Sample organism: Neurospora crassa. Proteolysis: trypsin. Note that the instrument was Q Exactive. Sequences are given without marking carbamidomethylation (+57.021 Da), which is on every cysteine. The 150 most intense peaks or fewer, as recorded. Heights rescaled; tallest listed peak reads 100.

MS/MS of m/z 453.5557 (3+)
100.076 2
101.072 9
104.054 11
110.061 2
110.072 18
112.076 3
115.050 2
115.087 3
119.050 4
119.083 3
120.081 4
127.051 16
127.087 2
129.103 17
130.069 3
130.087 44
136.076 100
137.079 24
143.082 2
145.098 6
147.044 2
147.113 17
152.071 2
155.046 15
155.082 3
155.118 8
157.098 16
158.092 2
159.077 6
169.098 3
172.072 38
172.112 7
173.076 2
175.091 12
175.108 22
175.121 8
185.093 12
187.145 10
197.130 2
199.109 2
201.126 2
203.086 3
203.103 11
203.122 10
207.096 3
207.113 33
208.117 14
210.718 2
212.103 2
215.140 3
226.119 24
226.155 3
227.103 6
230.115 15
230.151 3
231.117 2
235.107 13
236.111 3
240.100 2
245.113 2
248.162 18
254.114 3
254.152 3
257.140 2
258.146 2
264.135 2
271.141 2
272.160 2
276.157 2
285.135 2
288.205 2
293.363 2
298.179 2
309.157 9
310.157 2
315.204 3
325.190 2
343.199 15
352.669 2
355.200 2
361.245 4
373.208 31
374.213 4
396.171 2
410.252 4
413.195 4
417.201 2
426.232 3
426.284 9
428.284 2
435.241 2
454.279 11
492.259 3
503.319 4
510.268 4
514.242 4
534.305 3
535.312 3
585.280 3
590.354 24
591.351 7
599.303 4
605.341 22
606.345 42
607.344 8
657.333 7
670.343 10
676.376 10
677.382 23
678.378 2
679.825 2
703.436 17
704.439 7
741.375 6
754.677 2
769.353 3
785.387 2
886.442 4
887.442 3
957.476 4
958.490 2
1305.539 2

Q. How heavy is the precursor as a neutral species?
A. 1357.645 Da [(m/z − 1.00728) × 3].

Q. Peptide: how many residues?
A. The peptide is 12 residues long.

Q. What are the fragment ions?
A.
y1 +K: 147.113
y2 +E: 276.157
y3 +P: 373.208
y4 +H: 510.268
y5 +F: 657.333
y6 +Q: 785.387
y7 +T: 886.442
y8 +A: 957.476
b2 +GN: 172.072
b3 +V: 271.141
y1-H2O: 129.103
y1-NH3: 130.087
y2-H2O: 258.146
y2-NH3 2+: 130.069
y3-H2O: 355.200
y4-H2O: 492.259
b2-NH3: 155.046
b3-NH3: 254.114
QFH internal: 413.195
TQFH internal: 514.242
immonium Q: 101.072
immonium M: 104.054
immonium H: 110.072
immonium F: 120.081
b2 M+1: 173.076
y3 M+1: 374.213
y7 M+1: 887.442

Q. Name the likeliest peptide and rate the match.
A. GNVMATQFHPEK (confident)

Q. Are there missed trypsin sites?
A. None were missed.

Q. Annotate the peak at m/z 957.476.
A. That peak, m/z 957.476, is y8: the last 8 residues (ATQFHPEK), charge 1+.

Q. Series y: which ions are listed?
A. y1, y2, y3, y4, y5, y6, y7 and y8.

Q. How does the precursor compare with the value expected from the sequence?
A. Against the calculated m/z of 453.5556, the error is +0.3 ppm.